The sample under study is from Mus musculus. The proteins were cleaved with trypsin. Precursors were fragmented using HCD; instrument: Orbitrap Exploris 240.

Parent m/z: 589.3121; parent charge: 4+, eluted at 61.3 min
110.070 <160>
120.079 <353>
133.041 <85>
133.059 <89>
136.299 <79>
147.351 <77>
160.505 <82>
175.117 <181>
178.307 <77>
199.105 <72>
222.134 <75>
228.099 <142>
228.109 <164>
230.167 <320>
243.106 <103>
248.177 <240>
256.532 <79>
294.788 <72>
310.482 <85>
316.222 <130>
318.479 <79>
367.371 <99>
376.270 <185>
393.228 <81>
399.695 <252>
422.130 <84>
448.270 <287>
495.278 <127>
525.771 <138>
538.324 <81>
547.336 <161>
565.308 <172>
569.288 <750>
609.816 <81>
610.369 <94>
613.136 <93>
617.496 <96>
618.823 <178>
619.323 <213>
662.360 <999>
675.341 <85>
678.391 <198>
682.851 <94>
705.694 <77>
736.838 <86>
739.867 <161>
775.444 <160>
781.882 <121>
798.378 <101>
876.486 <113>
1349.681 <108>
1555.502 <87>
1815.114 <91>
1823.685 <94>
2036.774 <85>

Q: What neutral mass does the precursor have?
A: Mass (neutral) 2353.219 Da, computed as (m/z − 1.00728) × 4.

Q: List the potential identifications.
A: {"(+229.16)-AFVDLTNQVSC(+57.02)SGDVK(+229.16)R": 0.99}

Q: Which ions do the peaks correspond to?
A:
m/z 120.079: imm F
m/z 133.041: imm C(cam)
m/z 175.117: y1
m/z 230.167: intact tag
m/z 243.106: NQ internal
m/z 316.222: y3(2+)
m/z 448.270: b2
m/z 525.771: y7(2+)
m/z 547.336: b3
m/z 569.288: y8(2+)
m/z 609.816: y9-18(2+)
m/z 618.823: y9(2+)
m/z 619.323: y9(2+) M+1
m/z 662.360: b4
m/z 682.851: y10(2+)
m/z 739.867: y11(2+)
m/z 775.444: b5
m/z 781.882: y12-17(2+)
m/z 876.486: b6

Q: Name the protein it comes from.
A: Phosphoacetylglucosamine mutase (Pgm3, Q9CYR6), residues 190 to 206.